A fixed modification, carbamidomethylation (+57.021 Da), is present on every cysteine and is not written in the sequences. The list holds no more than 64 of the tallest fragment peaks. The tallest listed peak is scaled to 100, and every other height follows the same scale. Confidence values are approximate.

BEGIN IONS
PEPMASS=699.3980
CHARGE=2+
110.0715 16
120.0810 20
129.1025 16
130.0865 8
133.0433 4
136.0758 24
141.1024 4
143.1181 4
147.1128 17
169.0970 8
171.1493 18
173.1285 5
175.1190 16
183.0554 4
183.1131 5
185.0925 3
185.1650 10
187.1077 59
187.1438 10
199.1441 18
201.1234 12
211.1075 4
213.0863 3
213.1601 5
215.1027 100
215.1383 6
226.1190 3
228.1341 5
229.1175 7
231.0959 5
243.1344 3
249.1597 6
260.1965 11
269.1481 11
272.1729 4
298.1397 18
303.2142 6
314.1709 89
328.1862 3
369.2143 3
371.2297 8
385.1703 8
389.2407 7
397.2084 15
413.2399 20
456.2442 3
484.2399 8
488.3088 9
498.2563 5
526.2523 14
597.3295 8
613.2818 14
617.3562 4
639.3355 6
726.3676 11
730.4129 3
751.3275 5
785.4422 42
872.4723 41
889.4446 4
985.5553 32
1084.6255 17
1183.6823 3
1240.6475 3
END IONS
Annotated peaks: {"y1": 147.1128, "y2": 260.1965, "y3": 389.2407, "y4": 488.3088, "y5": 617.3562, "y7": 785.4422, "y8": 872.4723, "y9": 985.5553, "y10": 1084.6255, "b2": 215.1027, "b3": 314.1709, "b4": 413.2399, "y1-H2O": 129.1025, "y1-NH3": 130.0865, "y3-H2O": 371.2297, "a2": 187.1077, "internal PA-CO": 141.1024, "internal PA": 169.0970, "internal VV-CO": 171.1493, "internal IS-CO": 173.1285, "internal IS-H2O": 183.1131, "internal SP": 185.0925, "internal VI-CO": 185.1650, "internal VV": 199.1441, "internal IS": 201.1234, "internal EV-H2O": 211.1075, "internal VI": 213.1601, "internal EL-CO": 215.1383, "internal EV": 229.1175, "internal EL": 243.1344, "internal PAE": 298.1397, "internal ISPA": 369.2143, "internal SPAE": 385.1703, "internal PAEV": 397.2084, "internal PAEVE": 526.2523, "internal PAEVEL": 639.3355}
Top hit: DVVVISPAEVELK
Est. probability: 99%
Alternatives: n/a
Modifications: none; Chemical formula: C63H108N14O21; Theoretical neutral mass: 1396.7813 Da; Precursor mass error: +0.1 ppm; Explained intensity: 75%; Cleavages seen: 10 of 12; Measured neutral mass: 1396.781 Da; Residues the ladder does not order: D1-V2, P7-A8

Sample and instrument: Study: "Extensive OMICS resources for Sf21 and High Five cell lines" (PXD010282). Organisms in this study: Spodoptera frugiperda and Trichoplusia ni. The sample: strain: Sf21; material: cells; extract: tryptic peptides, high pH reversed-phase prefractionated; method: MaxQuant Andromeda peak list, HCD FTMS. Digestion enzyme: trypsin. Peaks come from MaxQuant's processed lists, in which most multiply charged fragments are given as 1+.